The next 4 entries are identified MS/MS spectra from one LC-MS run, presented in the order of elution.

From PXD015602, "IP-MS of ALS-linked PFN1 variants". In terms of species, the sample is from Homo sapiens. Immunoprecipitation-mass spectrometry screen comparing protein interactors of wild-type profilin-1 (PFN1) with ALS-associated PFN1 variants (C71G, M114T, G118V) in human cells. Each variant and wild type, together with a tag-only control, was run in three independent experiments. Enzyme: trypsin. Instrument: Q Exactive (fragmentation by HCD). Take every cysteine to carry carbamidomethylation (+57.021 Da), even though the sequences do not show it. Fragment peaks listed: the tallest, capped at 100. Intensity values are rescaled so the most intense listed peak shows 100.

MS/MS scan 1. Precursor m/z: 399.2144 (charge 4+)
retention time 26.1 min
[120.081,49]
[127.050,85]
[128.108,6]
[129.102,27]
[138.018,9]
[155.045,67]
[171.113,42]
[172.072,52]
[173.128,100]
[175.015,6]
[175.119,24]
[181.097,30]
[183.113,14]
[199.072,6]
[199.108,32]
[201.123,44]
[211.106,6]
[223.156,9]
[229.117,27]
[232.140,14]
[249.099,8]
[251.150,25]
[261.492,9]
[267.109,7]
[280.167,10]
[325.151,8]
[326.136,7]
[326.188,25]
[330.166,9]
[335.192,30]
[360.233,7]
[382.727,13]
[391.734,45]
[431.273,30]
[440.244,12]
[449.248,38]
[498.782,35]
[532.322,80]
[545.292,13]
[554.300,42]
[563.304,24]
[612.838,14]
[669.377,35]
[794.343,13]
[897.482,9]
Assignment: GNPTVEVDLHTAKGR
ID confidence: 0.99
Observed mass: 1592.828 Da
Peak labels:
m/z 155.045: b2-NH3
m/z 171.113: internal PT-CO
m/z 172.072: b2
m/z 173.128: internal TV-CO
m/z 175.119: y1
m/z 181.097: internal PT-H2O
m/z 183.113: internal TV-H2O
m/z 199.108: internal PT
m/z 201.123: internal TV
m/z 211.106: internal VE-H2O
m/z 223.156: internal LH-CO
m/z 229.117: internal VE
m/z 232.140: y2
m/z 251.150: internal LH
m/z 261.492: y7+++
m/z 326.188: y6-H2O++
m/z 330.166: internal TVE
m/z 335.192: y6++
m/z 360.233: y3
m/z 382.727: y7-H2O++
m/z 391.734: y7++
m/z 431.273: y4
m/z 440.244: y8-H2O++
m/z 449.248: y8++
m/z 498.782: y9++
m/z 532.322: y5
m/z 554.300: y10-H2O++
m/z 563.304: y10++
m/z 612.838: y11++
m/z 669.377: y6
m/z 897.482: y8

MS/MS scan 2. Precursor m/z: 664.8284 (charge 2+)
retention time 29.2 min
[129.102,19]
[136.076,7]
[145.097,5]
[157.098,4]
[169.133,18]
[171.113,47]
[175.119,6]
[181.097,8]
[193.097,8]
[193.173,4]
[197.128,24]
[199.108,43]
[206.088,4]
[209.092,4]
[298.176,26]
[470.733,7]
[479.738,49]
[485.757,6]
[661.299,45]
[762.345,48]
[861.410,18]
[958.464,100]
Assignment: ATPTPVTPEMER
ID confidence: 0.90
Observed mass: 1327.642 Da
Peak labels:
m/z 145.097: a2
m/z 169.133: internal PV-CO
m/z 171.113: internal TP-CO
m/z 175.119: y1
m/z 181.097: internal TP-H2O
m/z 197.128: internal PV
m/z 199.108: internal TP
m/z 298.176: internal TPV
m/z 470.733: y8-H2O++
m/z 479.738: y8++
m/z 661.299: y5
m/z 762.345: y6
m/z 861.410: y7
m/z 958.464: y8

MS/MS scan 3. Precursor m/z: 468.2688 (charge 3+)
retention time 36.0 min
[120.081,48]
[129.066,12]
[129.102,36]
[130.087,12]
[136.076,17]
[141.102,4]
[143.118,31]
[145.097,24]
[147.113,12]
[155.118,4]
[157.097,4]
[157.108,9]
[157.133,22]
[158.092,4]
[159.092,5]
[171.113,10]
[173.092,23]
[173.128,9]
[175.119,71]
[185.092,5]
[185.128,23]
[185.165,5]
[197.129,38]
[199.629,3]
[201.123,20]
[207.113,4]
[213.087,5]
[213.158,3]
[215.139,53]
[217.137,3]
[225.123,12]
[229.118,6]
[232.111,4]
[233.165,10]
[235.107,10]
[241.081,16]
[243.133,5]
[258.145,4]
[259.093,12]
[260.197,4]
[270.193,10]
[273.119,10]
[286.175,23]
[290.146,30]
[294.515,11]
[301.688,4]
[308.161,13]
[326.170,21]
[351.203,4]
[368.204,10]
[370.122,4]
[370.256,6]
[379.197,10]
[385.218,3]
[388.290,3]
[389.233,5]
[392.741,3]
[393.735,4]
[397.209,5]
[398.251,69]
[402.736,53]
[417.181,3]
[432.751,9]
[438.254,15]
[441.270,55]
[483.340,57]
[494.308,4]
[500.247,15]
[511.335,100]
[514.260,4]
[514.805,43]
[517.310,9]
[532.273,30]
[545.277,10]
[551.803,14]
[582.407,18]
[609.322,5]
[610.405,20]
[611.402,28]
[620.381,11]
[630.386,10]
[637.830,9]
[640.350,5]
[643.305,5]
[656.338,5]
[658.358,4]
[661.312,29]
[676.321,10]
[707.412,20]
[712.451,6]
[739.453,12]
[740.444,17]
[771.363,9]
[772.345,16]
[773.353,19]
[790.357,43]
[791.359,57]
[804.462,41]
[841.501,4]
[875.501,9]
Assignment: EITALAPSTMKIK
ID confidence: 0.95
Observed mass: 1401.785 Da
Peak labels:
m/z 129.102: y1-H2O
m/z 130.087: y1-NH3
m/z 147.113: y1
m/z 215.139: a2
m/z 225.123: b2-H2O
m/z 243.133: b2
m/z 260.197: y2
m/z 301.688: y5-H2O++
m/z 326.170: b3-H2O
m/z 388.290: y3
m/z 397.209: b4-H2O
m/z 402.736: y7++
m/z 438.254: y8++
m/z 620.381: y5
m/z 707.412: y6
m/z 804.462: y7
m/z 875.501: y8
Likely co-fragmented peptide: RIQLVEEELDR, charge 3, m/z 467.26; its peaks: y1 175.119, b2 270.193, y2 290.146, b3 398.251, b4 511.335, y4 532.273, b5 610.405, y5 661.312, y6 790.357

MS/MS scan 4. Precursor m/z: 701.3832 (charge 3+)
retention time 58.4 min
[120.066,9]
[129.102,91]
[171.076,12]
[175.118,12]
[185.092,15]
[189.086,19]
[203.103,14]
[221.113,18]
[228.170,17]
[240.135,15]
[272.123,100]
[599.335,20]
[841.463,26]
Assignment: VKEEIIDAIRQELSGISTT
ID confidence: 0.90
Observed mass: 2101.128 Da
Peak labels:
m/z 120.066: y1
m/z 203.103: y2-H2O
m/z 221.113: y2
m/z 228.170: b2
m/z 599.335: b5
m/z 841.463: b15++